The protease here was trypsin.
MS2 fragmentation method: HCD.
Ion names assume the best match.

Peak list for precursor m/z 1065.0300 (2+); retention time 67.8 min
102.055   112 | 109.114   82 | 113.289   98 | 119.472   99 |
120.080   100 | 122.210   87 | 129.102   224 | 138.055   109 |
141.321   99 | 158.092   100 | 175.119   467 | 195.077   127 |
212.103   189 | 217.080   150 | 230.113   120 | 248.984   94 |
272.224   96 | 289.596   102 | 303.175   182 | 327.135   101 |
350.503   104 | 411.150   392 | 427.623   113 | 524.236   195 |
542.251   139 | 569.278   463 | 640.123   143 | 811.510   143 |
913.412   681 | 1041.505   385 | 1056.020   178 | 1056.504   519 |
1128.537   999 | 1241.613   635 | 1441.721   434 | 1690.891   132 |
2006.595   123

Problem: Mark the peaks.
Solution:
175.119 y(1)
303.175 y(2)
569.278 y(4)
913.412 y(7)
1041.505 y(8)
1128.537 y(9)
1241.613 y(10)
230.113 b(2)
158.092 y(1)-NH3
212.103 b(2)-H2O
1056.020 parent-H2O^2+
1056.504 parent-NH3^2+
217.080 int. ES
102.055 E immonium

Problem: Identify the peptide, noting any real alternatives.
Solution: QTESLESLLSKSQEHEQR
Certainty: very strong, 99%